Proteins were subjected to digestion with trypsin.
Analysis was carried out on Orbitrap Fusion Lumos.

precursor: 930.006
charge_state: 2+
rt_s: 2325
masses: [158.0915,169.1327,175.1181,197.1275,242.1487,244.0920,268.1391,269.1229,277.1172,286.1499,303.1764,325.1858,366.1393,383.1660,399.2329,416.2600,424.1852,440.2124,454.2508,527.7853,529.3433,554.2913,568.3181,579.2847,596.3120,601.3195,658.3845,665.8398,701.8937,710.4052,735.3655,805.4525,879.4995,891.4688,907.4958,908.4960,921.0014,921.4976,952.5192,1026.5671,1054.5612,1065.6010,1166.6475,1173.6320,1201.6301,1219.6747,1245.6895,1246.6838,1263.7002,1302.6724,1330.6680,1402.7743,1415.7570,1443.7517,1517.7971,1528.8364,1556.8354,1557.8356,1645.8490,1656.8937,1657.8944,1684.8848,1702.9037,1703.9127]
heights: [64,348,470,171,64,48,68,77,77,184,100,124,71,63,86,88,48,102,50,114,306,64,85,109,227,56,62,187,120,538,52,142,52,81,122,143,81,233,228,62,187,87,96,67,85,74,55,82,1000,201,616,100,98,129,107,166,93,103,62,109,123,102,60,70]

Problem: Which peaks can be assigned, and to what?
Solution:
y1 +R 175.1181
y2 +Q 303.1764
y3 +I 416.2600
y4 +I 529.3433
y5 +E 658.3845
y6 +F 805.4525
y7 +F 952.5192
y8 +L 1065.6010
y9 +T 1166.6475
y10 +P 1263.7002
y11++ +R 710.4052
b2 +PV 197.1275
b3 +Q 325.1858
b4 +D 440.2124
b5 +R 596.3120
b8 +PTL 907.4958
b8++ 454.2508
b9 +F 1054.5612
b9++ 527.7853
b10 +F 1201.6301
b10++ 601.3195
b11 +E 1330.6680
b11++ 665.8398
b12 +I 1443.7517
b13 +I 1556.8354
b14 +Q 1684.8848
y1-NH3 158.0915
y2-NH3 286.1499
y3-NH3 399.2329
y10-H2O 1245.6895
y10-NH3 1246.6838
y11-NH3 1402.7743
y11-NH3++ 701.8937
y12-NH3 1517.7971
y13-NH3 1645.8490
b5-NH3 579.2847
a2 169.1327
a5 568.3181
a8 879.4995
a9 1026.5671
a10 1173.6320
a11 1302.6724
a12 1415.7570
a13 1528.8364
a14 1656.8937
precursor-H2O++ 921.0014
precursor-NH3++ 921.4976
int. IQ 242.1487
int. QD 244.0920
int. FE 277.1172
int. FFE 424.1852
int. PTLFFE 735.3655
b13 iso1 1557.8356
a14 iso1 1657.8944

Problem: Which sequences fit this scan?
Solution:
1. PVQDRPTLFFEIIQR: 0.99

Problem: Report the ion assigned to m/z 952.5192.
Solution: At m/z 952.5192 the ion is y7, which denotes the last 7 residues (FFEIIQR), charge 1+.

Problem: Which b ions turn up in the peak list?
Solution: b2, b3, b4, b5, b8, b9, b10, b11, b12, b13 and b14.

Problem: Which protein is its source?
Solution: 4-hydroxyphenylpyruvate dioxygenase (Fjoh_0729, A5FM06), residues 344 to 358.